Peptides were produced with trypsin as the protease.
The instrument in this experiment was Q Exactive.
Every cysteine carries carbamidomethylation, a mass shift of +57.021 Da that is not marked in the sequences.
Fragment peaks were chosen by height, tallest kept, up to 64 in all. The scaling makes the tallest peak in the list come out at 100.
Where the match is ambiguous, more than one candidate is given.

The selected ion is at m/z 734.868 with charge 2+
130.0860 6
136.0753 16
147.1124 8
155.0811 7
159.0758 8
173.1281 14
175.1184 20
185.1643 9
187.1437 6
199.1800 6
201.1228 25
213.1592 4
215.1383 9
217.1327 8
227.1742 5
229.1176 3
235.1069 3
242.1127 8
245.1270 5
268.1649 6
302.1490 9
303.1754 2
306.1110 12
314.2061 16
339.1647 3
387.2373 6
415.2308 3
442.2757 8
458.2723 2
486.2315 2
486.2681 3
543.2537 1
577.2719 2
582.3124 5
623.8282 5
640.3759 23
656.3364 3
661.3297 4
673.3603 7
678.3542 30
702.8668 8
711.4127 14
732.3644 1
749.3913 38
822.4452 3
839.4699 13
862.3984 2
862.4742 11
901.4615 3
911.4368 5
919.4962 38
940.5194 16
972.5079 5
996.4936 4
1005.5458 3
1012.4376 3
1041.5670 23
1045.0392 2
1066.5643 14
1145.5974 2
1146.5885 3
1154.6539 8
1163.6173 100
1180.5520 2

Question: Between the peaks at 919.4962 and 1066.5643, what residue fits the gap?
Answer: The gap is 147.0681, which matches phenylalanine (F), residue mass 147.0684.

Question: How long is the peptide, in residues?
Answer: 14 residues in total.

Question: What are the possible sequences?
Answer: SSMPFGIAPTGFTR - 0.99

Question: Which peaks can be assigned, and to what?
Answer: 1163.62 (y11); 749.39 (y7); 919.50 (y9); 678.35 (y6); 175.12 (y1); 1066.56 (y10); 306.11 (b3); 862.47 (y8); 302.15 (internal PFG); 159.08 (internal TG); 217.13 (internal PF-CO); 582.31 (y11 2+); 245.13 (internal PF); 661.33 (y6-NH3); 415.23 (internal PFGI); 1146.59 (y11-NH3); 486.27 (internal PFGIA); 1145.60 (y11-H2O); 732.36 (y7-NH3)

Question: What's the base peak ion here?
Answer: The ion y11 gives the peak at m/z 1163.6173; it corresponds to the last 11 residues (PFGIAPTGFTR), charge 1+.